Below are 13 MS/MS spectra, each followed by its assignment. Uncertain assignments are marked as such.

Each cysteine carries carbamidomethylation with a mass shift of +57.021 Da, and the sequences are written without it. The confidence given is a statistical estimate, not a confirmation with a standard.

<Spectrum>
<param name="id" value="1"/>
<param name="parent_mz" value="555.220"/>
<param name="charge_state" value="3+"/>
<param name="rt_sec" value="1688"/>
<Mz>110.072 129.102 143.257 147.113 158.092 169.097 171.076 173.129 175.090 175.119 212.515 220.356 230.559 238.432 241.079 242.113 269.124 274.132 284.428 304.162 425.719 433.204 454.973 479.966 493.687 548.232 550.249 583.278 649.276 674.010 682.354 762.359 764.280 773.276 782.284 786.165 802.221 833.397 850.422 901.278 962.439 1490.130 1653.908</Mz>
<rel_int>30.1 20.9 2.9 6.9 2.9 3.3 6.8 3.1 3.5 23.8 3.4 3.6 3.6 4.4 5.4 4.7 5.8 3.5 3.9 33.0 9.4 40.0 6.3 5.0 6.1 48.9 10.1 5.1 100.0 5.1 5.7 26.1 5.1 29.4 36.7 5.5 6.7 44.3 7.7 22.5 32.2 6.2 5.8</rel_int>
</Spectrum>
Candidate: [Acetyl]-CDSCHEAITDEER
How sure: fairly confident
Matched intensity: 61%
Bond coverage: 9 of 12
Order not shown by the fragments: C1-C4
Assignments: 110.072 imm(H), 158.092 y1-NH3, 175.119 y1, 304.162 y2, 433.204 y3, 548.232 y4, 550.249 y9 2+, 649.276 y5, 762.359 y6, 833.397 y7, 962.439 y8

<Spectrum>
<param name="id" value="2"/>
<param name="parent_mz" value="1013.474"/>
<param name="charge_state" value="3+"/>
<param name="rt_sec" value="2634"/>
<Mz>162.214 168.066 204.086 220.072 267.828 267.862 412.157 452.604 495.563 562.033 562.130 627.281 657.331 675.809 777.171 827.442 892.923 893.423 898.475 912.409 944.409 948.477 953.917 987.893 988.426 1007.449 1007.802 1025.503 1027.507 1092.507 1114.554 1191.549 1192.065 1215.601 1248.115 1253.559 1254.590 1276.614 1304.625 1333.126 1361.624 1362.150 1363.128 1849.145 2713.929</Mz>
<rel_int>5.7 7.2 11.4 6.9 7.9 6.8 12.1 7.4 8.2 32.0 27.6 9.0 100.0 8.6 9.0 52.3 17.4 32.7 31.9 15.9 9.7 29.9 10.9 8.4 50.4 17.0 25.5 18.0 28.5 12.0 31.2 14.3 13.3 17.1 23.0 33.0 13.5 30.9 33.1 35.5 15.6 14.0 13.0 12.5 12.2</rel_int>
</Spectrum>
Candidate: GGGSGGGGGGGSSRPPAPQENTTSEAGLPQGEAR selected as M+1
How sure: fairly confident
Matched intensity: 59%
Bond coverage: 12 of 33
Order not shown by the fragments: G1-G5, G8-R14, P15-A17, Q19-T22, G27-L28, P29-R34
Assignments: 412.157 b7-H2O, 627.281 b17 2+, 657.331 y6, 675.809 b18 2+, 827.442 y8, 892.923 y17 2+, 893.423 y17 2+ iso1, 898.475 y9, 953.917 b23-NH3 2+, 988.426 b14, 1007.449 parent-NH3 3+, 1025.503 y20 2+, 1027.507 y10, 1114.554 y11, 1215.601 y12, 1253.559 b17, 1304.625 y27 2+, 1333.126 y28 2+, 1361.624 y29 2+

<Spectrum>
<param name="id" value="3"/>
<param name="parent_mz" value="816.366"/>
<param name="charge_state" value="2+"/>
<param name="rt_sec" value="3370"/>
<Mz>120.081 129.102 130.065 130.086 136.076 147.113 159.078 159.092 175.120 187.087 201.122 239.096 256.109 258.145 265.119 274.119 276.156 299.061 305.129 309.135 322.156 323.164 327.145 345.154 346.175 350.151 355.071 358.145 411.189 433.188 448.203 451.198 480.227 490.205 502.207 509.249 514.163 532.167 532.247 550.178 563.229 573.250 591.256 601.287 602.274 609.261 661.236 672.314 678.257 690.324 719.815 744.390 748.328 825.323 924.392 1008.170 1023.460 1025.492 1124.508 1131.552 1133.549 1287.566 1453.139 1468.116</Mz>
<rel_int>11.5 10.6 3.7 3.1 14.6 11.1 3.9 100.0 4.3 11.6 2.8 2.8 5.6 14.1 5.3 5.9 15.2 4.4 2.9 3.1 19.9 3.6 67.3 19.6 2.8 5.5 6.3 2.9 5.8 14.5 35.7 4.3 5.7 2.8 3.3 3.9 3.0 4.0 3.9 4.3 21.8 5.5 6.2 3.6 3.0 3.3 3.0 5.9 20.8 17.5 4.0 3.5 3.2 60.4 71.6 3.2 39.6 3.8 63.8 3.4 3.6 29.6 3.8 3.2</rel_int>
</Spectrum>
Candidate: ASWYTVVFDDGDEK
How sure: confident
Matched intensity: 84%
Bond coverage: 11 of 13
Order not shown by the fragments: A1-S2, G11-D12
Assignments: 120.081 imm(F), 129.102 y1-H2O, 130.086 y1-NH3, 136.076 imm(Y), 147.113 y1, 159.078 b2, 159.092 imm(W), 201.122 int TV, 256.109 int SW-H2O, 258.145 y2-H2O, 265.119 int YT, 274.119 int SW, 276.156 y2, 322.156 int WY-CO, 327.145 b3-H2O, 345.154 b3, 350.151 int WY, 433.188 int WYT-H2O, 448.203 y4, 451.198 int WYT, 490.205 b4-H2O, 563.229 y5, 591.256 b5-H2O, 609.261 b5, 661.236 y6-NH3, 678.257 y6, 690.324 b6-H2O, 825.323 y7, 924.392 y8, 1023.460 y9, 1124.508 y10, 1287.566 y11

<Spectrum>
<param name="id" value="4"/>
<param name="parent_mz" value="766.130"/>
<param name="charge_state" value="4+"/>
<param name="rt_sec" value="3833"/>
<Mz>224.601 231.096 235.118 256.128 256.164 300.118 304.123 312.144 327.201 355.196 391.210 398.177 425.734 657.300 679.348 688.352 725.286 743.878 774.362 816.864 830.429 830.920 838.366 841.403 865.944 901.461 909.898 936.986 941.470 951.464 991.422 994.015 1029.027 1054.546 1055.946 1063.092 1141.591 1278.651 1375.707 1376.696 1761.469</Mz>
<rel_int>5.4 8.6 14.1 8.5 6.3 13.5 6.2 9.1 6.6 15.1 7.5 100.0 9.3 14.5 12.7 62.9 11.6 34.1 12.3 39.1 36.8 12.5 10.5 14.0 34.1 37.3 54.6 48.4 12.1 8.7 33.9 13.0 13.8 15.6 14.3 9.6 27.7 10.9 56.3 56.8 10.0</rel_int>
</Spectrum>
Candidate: [Acetyl]-M[Oxidation]ETPTGVCAALAAAGVQPHSLDLSHNSLR
How sure: fairly confident
Matched intensity: 50%
Bond coverage: 10 of 28
Order not shown by the fragments: M1-A9, A10-L11, G15-Q17, D22-R29
Assignments: 231.096 int ET, 235.118 int PH, 256.128 int PTG, 256.164 int AAL, 327.201 int AALA, 355.196 int PTGV, 679.348 y12-H2O 2+, 688.352 y12 2+, 743.878 y13-NH3 2+, 830.429 y15 2+, 865.944 y16 2+, 901.461 y17 2+, 936.986 y18 2+, 941.470 y8, 1029.027 y20 2+, 1054.546 y9, 1141.591 y10, 1278.651 y11, 1375.707 y12

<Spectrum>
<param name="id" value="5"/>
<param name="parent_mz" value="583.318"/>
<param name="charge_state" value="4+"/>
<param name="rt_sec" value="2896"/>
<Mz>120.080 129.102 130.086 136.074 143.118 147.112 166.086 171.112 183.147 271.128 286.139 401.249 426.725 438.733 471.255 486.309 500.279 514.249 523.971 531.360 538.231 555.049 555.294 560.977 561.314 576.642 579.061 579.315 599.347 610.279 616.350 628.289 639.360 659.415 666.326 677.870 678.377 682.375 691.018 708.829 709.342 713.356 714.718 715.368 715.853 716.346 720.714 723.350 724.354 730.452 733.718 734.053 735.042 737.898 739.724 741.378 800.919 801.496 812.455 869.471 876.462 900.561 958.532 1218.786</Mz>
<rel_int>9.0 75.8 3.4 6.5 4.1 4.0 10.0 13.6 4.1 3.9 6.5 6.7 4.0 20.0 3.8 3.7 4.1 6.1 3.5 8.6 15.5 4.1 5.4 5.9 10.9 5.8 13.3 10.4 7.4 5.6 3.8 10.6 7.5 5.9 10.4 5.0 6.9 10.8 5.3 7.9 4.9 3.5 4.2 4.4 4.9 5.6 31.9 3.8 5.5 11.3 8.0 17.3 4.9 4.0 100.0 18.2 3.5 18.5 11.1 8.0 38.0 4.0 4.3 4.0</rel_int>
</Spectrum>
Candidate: LGDEETVRKAMEAVAAQGKAKK
How sure: confident
Matched intensity: 53%
Bond coverage: 12 of 21
Order not shown by the fragments: E5-A10, M11-E12, G18-K21
Assignments: 129.102 y1-H2O, 130.086 y1-NH3, 143.118 a2, 147.112 y1, 171.112 b2, 286.139 b3, 401.249 y8 2+, 486.309 y10 2+, 531.360 y5, 555.049 y21 4+, 555.294 y21 4+ iso1, 579.061 parent-NH3 4+, 579.315 parent-NH3 4+ iso1, 616.350 y12 2+, 639.360 y18 3+, 659.415 y6, 682.375 y19 3+, 715.853 b13 2+, 720.714 y20 3+, 730.452 y7, 739.724 y21 3+, 801.496 y8, 900.561 y9, 958.532 y18 2+

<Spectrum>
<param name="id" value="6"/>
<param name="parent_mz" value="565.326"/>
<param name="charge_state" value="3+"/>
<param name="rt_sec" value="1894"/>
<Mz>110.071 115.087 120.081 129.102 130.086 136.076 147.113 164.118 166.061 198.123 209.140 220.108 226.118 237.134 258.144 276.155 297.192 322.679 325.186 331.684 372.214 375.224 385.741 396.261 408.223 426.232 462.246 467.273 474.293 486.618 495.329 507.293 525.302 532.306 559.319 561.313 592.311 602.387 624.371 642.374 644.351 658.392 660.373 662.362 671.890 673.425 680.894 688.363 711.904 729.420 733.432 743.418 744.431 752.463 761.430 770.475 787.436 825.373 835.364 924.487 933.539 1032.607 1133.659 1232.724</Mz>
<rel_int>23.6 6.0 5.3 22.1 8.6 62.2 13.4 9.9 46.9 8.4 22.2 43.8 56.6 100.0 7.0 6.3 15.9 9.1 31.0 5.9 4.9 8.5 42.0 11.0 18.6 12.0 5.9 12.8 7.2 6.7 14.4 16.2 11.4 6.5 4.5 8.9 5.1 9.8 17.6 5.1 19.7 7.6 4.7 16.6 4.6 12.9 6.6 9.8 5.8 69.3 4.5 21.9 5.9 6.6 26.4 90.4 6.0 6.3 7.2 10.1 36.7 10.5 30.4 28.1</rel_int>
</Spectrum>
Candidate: VHPKVTVYPSKTQPL
How sure: tentative
Assignments: 110.071 imm(H), 136.076 imm(Y), 209.140 a2, 237.134 b2, 486.618 y13 3+, 532.306 y14 3+, 559.319 parent-H2O 3+, 660.373 b12-H2O 2+, 671.890 y12-H2O 2+, 680.894 y12 2+, 729.420 y13 2+, 744.431 b7-NH3

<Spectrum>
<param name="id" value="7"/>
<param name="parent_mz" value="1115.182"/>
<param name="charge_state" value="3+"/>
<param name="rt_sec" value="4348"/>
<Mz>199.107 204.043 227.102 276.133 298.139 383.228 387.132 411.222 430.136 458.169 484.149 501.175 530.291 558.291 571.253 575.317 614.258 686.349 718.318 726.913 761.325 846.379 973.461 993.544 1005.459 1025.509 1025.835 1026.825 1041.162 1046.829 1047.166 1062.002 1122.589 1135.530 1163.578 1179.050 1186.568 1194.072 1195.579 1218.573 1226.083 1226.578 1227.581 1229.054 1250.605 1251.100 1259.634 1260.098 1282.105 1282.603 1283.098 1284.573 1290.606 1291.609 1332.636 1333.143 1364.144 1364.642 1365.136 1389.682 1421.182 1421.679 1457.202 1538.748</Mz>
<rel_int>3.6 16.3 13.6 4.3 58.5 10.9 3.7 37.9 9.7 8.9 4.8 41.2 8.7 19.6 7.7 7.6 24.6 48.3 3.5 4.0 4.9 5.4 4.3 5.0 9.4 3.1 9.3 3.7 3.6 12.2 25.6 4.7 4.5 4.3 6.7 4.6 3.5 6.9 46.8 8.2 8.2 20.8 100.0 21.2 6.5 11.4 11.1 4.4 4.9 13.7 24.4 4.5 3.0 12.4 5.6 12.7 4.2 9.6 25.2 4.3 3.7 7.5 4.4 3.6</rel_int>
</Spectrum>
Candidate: [Carbamyl]-CPEAIFQPSFLGIESSGIHETTFNSIMKC
How sure: tentative
Other possibilities: CPEAIFQPSFLGIESSGIHETTFNSIMK[Carbamyl]C - doubtful
Assignments, taking the likeliest candidate: 204.043 b1, 276.133 y4 2+, 430.136 b3, 501.175 b4, 614.258 b5, 761.325 b6, 1283.098 y23-H2O 2+

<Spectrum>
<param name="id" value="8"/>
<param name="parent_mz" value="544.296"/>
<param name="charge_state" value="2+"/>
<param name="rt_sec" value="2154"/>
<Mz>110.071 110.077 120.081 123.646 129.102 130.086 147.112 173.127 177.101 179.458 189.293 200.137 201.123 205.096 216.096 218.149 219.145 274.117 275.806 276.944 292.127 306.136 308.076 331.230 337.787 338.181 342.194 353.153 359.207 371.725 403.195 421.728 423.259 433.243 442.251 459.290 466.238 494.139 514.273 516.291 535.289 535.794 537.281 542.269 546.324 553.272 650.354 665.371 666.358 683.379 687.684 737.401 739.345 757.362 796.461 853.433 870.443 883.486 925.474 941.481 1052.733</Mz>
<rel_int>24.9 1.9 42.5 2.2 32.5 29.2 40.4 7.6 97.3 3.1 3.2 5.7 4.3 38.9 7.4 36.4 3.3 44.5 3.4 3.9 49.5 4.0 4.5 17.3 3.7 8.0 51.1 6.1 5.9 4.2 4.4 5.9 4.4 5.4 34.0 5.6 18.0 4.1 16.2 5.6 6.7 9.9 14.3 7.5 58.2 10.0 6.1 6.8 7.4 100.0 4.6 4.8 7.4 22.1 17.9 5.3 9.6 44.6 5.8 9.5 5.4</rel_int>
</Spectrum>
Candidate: GFSLHSQLAK
How sure: confident
Matched intensity: 87%
Bond coverage: 8 of 9
Order not shown by the fragments: G1-F2
Assignments: 110.071 imm(H), 120.081 imm(F), 129.102 y1-H2O, 130.086 y1-NH3, 147.112 y1, 177.101 a2, 200.137 y2-H2O, 201.123 y2-NH3, 205.096 b2, 216.096 int SQ, 218.149 y2, 274.117 b3-H2O, 292.127 b3, 331.230 y3, 338.181 int SLH, 342.194 y6 2+, 353.153 int HSQ, 433.243 y8-H2O 2+, 442.251 y8 2+, 459.290 y4, 466.238 int LHSQ, 514.273 a5, 535.289 parent-H2O 2+, 542.269 b5, 546.324 y5, 665.371 y6-H2O, 666.358 y6-NH3, 683.379 y6, 739.345 b7-H2O, 757.362 b7, 796.461 y7, 870.443 b8, 883.486 y8, 941.481 b9

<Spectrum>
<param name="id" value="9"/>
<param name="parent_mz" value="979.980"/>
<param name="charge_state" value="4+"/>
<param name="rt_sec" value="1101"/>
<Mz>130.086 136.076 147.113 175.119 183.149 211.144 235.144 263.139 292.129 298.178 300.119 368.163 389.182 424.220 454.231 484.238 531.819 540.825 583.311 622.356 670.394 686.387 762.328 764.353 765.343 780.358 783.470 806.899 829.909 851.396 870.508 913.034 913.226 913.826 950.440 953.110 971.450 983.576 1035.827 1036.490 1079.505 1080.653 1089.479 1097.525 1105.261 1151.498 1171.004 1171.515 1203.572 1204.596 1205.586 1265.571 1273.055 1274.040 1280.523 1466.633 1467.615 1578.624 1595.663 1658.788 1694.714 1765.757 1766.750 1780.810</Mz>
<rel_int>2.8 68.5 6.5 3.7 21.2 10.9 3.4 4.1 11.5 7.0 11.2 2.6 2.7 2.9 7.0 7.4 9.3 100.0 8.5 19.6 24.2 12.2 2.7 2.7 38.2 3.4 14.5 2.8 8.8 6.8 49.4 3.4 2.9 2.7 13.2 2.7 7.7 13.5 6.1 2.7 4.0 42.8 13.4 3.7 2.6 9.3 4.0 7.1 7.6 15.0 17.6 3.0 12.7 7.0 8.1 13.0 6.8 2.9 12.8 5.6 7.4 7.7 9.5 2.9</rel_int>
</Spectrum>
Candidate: TKNQVSLTCLVKGFYPSDIAVEWESNGQPEN[Deamidated]NYK
How sure: tentative
Other possibilities: TKNQVSLTCLVKGFYPSDIAVEWESN[Deamidated]GQPENNYK - doubtful; TKNQVSLTCLVKGFYPSDIAVEWESNGQPENN[Deamidated]YK - doubtful
Assignments, taking the likeliest candidate: 130.086 y1-NH3, 136.076 imm(Y), 147.113 y1, 300.119 int PSD, 368.163 int GFY, 424.220 y3, 484.238 int PSDIA, 583.311 int PSDIAV, 765.343 y6, 950.440 y8, 1089.479 y19 2+, 1151.498 y10, 1171.004 y20 2+, 1171.515 y20 2+ iso1, 1273.055 y22 2+, 1280.523 y11, 1466.633 y12, 1578.624 y13-NH3, 1595.663 y13, 1694.714 y14, 1765.757 y15, 1766.750 y15 iso1

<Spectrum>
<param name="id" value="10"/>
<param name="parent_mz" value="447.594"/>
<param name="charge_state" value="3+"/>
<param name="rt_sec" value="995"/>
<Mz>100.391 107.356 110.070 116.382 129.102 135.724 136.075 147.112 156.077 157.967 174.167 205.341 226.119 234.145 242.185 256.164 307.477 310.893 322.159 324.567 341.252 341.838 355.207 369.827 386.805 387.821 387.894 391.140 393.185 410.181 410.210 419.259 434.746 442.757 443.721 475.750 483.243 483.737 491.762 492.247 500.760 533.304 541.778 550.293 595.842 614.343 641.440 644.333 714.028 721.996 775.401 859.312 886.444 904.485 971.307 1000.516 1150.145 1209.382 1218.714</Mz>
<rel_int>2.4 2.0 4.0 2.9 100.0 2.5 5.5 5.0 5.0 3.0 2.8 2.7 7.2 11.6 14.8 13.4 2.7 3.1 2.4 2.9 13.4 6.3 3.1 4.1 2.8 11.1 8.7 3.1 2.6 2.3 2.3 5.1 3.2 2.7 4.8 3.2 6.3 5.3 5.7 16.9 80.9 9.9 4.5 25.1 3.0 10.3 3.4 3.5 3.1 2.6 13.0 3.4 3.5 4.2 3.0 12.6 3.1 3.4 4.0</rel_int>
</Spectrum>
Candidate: IKVPQNQNGKSK
How sure: confident
Matched intensity: 70%
Bond coverage: 8 of 11
Order not shown by the fragments: P4-Q5, N6-Q7, G9-K10
Assignments: 129.102 y1-H2O, 147.112 y1, 226.119 int PQ, 234.145 y2, 242.185 b2, 341.252 b3, 419.259 y4, 443.721 y8-NH3 2+, 491.762 y9-H2O 2+, 492.247 y9-NH3 2+, 500.760 y9 2+, 533.304 y5, 541.778 y10-NH3 2+, 550.293 y10 2+, 614.343 y11 2+, 644.333 y6-NH3, 775.401 y7, 886.444 y8-NH3, 904.485 b8-H2O, 1000.516 y9

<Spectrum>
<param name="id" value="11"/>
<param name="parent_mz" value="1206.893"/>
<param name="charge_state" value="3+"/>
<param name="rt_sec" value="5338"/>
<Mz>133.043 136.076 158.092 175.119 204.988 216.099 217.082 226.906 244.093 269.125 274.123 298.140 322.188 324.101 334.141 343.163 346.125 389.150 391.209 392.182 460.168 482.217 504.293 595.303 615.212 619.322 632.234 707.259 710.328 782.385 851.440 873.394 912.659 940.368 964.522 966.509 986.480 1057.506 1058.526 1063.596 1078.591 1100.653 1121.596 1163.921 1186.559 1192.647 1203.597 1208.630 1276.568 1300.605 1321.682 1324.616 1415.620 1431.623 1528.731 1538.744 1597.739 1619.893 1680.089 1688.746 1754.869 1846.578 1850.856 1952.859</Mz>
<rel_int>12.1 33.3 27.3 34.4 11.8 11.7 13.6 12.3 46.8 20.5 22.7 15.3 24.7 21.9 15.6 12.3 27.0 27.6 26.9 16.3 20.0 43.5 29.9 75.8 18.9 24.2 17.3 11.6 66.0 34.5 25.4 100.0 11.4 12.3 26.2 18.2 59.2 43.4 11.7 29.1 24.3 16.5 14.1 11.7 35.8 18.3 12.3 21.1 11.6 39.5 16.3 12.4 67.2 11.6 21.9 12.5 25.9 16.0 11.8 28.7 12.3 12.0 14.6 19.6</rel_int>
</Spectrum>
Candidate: NATLSIHQ[Deamidated]LVENTDETYCIDNEALYDICFR
How sure: fairly confident
Matched intensity: 62%
Bond coverage: 15 of 29
Order not shown by the fragments: N1-V10, E11-N12, T13-E15, T16-Y17, C18-I19
Assignments: 133.043 imm(C(cam)), 136.076 imm(Y), 158.092 a2, 175.119 y1, 216.099 int NT, 217.082 int TD, 244.093 int EN, 269.125 b3-H2O, 274.123 int CI, 322.188 y2, 324.101 int YC, 343.163 int VEN, 346.125 int TDE, 389.150 int CID, 392.182 int LYD, 460.168 int ENTD, 482.217 y3, 595.303 y4, 710.328 y5, 873.394 y6, 986.480 y7, 1057.506 y8, 1078.591 b10, 1186.559 y9, 1300.605 y10, 1321.682 b12, 1415.620 y11, 1688.746 y13, 1952.859 y15

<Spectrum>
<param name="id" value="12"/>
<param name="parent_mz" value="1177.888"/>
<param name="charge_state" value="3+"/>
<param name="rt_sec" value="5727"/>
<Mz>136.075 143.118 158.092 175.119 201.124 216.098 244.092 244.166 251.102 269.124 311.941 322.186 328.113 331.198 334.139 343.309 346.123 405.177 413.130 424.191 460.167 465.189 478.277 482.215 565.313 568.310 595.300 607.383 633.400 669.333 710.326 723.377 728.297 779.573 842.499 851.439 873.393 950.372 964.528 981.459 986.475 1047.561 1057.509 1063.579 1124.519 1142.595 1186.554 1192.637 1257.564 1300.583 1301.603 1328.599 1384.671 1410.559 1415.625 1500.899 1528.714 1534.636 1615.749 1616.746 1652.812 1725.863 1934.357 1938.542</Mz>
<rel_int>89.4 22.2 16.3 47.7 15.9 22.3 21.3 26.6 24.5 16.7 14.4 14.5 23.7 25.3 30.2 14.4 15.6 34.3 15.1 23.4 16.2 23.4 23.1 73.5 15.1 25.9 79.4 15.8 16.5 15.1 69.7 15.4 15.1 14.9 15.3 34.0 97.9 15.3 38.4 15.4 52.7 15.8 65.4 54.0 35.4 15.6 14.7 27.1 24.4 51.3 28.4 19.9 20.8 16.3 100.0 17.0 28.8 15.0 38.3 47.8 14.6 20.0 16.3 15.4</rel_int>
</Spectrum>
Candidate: NATLSVHQLVENTDETYSIDNEALYDICFR selected as M+1
How sure: fairly confident
Matched intensity: 67%
Bond coverage: 18 of 29
Order not shown by the fragments: N1-H7, N12-Y17
Assignments: 136.075 imm(Y), 158.092 a2, 175.119 y1, 201.124 int LS, 216.098 int NT, 244.092 int EN, 251.102 int YS, 269.124 b3-H2O, 322.186 y2, 328.113 int TDE-H2O, 346.123 int TDE, 460.167 int ENTD, 465.189 y3-NH3, 478.277 int VHQL, 482.215 y3, 568.310 b6-H2O, 595.300 y4, 710.326 y5, 723.377 b7, 851.439 b8, 873.393 y6, 964.528 b9, 986.475 y7, 1057.509 y8, 1063.579 b10, 1186.554 y9, 1192.637 b11, 1300.583 y10, 1415.625 y11, 1528.714 y12, 1615.749 y13, 1616.746 y13 iso1

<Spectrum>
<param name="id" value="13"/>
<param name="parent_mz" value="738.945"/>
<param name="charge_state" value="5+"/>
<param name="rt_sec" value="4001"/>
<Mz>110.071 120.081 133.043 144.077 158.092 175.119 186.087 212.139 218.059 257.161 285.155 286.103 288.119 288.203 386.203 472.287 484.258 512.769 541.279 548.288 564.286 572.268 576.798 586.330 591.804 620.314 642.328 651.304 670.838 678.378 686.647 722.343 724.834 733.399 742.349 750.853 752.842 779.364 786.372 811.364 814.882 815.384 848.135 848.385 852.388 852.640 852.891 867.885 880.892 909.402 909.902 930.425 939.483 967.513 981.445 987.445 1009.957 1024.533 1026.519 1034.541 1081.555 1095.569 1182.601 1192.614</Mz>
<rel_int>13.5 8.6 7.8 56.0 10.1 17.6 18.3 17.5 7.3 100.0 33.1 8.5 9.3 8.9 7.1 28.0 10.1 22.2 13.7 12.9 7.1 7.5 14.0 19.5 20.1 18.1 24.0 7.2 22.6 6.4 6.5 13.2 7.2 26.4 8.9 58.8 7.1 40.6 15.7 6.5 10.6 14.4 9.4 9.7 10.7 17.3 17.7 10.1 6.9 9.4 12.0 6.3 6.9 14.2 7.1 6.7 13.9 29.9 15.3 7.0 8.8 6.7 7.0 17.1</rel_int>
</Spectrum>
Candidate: [Carbamyl]-KGLTEGLHGFHVHEFGDNTAGCTSAGPHFNPLSR
How sure: fairly confident
Matched intensity: 41%
Bond coverage: 12 of 33
Order not shown by the fragments: K1-T19, P27-H28, P31-S33
Assignments: 110.071 imm(H), 120.081 imm(F), 133.043 imm(C(cam)), 158.092 y1-NH3, 175.119 y1, 218.059 int GC, 285.155 y5-NH3 2+, 288.119 int TEG, 472.287 y4, 484.258 y8 2+, 512.769 y9 2+, 548.288 y10 2+, 586.330 y5, 591.804 y11 2+, 642.328 y12 2+, 722.343 y13 2+, 733.399 y6, 750.853 y14 2+, 786.372 y15 2+, 967.513 y8, 1024.533 y9, 1095.569 y10, 1182.601 y11

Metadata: Species of origin: Homo sapiens. Peptide fragmentation: HCD.